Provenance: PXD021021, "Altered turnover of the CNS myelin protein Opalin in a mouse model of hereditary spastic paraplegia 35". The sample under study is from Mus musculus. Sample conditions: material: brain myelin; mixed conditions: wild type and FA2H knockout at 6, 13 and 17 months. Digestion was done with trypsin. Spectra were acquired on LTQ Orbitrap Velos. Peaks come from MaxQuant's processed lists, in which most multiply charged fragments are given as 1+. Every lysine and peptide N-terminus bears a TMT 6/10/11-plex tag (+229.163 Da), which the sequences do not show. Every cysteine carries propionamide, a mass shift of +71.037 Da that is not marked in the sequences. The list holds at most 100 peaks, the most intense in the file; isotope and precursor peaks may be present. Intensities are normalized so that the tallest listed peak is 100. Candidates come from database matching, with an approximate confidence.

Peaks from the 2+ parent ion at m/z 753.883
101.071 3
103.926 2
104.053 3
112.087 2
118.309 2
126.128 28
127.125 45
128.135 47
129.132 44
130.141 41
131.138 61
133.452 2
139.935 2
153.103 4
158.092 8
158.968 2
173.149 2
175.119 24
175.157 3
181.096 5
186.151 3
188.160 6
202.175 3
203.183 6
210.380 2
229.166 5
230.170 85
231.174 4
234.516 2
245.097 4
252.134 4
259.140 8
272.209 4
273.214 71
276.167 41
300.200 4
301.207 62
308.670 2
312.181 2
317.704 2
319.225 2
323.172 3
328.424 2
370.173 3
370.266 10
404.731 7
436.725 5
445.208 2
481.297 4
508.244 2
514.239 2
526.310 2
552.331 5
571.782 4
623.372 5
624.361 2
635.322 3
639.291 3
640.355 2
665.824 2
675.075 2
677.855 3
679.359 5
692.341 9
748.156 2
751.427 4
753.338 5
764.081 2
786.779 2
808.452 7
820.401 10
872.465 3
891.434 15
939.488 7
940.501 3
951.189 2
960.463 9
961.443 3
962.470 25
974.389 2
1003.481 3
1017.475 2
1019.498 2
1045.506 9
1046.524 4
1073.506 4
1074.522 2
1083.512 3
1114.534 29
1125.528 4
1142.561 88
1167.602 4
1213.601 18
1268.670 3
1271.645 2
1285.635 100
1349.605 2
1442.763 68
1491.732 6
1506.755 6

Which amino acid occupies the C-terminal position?
Arginine (R)

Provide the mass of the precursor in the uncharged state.
From (m/z − 1.00728) × 2 we get 1505.751 Da.

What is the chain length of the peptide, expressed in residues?
12 residues in total.

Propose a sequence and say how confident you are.
APM[Oxidation]AAQGMVETR (99%)

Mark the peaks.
[(175.119, "y1+"), (276.167, "y2+"), (635.322, "y5+"), (692.341, "y6+"), (820.401, "y7+"), (891.434, "y8+"), (962.470, "y9+"), (301.207, "b1+"), (1003.481, "b8+"), (158.092, "y1-NH3+"), (259.140, "y2-NH3+"), (1045.506, "y10-CH4SO+"), (1142.561, "y11-CH4SO+"), (481.297, "b3-CH4SO+"), (552.331, "b4-CH4SO+"), (623.372, "b5-CH4SO+"), (751.427, "b6-CH4SO+"), (808.452, "b7-CH4SO+"), (939.488, "b8-CH4SO+"), (1167.602, "b10-CH4SO+"), (1213.601, "b10-H2O+"), (273.214, "a1+"), (370.266, "a2+"), (1506.755, "precursor+"), (101.071, "imm. Q"), (104.053, "imm. M"), (112.087, "imm. R-NH3"), (230.170, "intact tag"), (126.128, "reporter ion"), (127.125, "reporter ion"), (128.135, "reporter ion"), (129.132, "reporter ion"), (130.141, "reporter ion"), (131.138, "reporter ion"), (231.174, "intact tag isotope")]